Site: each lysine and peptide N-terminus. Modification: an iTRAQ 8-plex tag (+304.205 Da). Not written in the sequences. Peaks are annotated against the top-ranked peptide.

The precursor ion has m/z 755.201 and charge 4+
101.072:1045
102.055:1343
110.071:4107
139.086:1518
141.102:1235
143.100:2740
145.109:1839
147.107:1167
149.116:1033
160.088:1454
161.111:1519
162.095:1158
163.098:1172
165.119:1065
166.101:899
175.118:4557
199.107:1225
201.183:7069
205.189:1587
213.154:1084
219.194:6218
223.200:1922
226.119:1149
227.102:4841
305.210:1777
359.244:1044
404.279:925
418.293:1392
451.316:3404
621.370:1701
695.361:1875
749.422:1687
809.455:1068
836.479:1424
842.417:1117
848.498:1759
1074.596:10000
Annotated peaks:
y(1)	175.118
y(3)	359.244
y(5)	621.370
y(6)	749.422
y(7)	848.498
y(9)	1074.596
immonium Q	101.072
immonium E	102.055
tag ion	305.210
Putative IDs:
* KLSPPLVTLLSGEPEVQYVALR (0.90)
Modified residues: only the fixed ones; Bonds covered: 6 of 21; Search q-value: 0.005; Observed mass: 3016.775 Da; Residues the ladder does not order: K1-E13, P14-E15, Y18-V19, A20-L21

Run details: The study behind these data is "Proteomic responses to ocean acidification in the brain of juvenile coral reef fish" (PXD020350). Biological source: Acanthochromis polyacanthus. Recorded for this sample: material: whole brain; time: juvenile, 5 weeks old; extract: protein, tryptic peptides, SCX fractionated; mixed channels: control and elevated CO2 (short-term, long-term, inter-generational) for sensitive and tolerant parental phenotypes. Proteins were subjected to digestion with trypsin. The instrument was Q Exactive HF.